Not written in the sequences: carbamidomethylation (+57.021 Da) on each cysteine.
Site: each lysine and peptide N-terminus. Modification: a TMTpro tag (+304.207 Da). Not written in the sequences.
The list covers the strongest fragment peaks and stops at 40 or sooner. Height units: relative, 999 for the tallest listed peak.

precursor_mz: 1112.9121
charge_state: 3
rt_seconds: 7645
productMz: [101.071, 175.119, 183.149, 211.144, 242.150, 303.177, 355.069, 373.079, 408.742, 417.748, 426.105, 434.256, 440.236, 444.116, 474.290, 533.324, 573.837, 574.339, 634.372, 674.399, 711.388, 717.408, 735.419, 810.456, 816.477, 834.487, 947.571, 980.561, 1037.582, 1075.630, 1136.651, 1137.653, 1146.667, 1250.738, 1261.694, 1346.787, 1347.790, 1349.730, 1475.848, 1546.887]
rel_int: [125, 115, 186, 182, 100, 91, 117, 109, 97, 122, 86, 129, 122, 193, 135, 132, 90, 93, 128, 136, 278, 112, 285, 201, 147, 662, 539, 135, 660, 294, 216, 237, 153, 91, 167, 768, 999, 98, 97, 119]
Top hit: EVTTVLQADSAEY[Phospho]AQPLVGGIVGTLHQR (0.90); else EVTTVLQADS[Phospho]AEYAQPLVGGIVGTLHQR (0.10)
Modifications: phosphorylation on Y13; Formula: C137[13C]7H236N37[15N]2O49P; Calculated monoisotopic mass: 3335.7087 Da; Mass error: +1.7 ppm; Matched intensity: 88%; Protein: Discoidin, CUB and LCCL domain-containing protein 2 (DCBLD2, Q96PD2); Location: 609-636; Taxon: Homo sapiens; Observed mass: 3335.714 Da; Order taken from the database: S10-Q15, P16-L17, G20-I21, G23-L25
Fragment assignments, taking the likeliest candidate: immonium Q at 101.07 | y1 at 175.12 | PL-CO internal at 183.15 | PL internal at 211.14 | LQ internal at 242.15 | y2 at 303.18 | EY[Phospho]-H2O internal at 355.07 | EY[Phospho] internal at 373.08 | AEY[Phospho]-H2O internal at 426.11 | b1 at 434.26 | y3 at 440.24 | AEY[Phospho] internal at 444.12 | b2 at 533.32 | b3 at 634.37 | y6 at 711.39 | b4-H2O at 717.41 | b4 at 735.42 | y7 at 810.46 | b5-H2O at 816.48 | b5 at 834.49 | b6 at 947.57 | y9 at 980.56 | y10 at 1037.58 | b7 at 1075.63 | y11 at 1136.65 | y11 M+1 at 1137.65 | b8 at 1146.67 | b9 at 1261.69 | y13 at 1346.79 | y13 M+1 at 1347.79

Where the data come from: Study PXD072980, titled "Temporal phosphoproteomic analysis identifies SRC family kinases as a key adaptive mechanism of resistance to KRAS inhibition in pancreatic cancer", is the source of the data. Species of origin: Homo sapiens. Peptides were generated by digestion with trypsin. Acquired on Orbitrap Exploris 480 with HCD.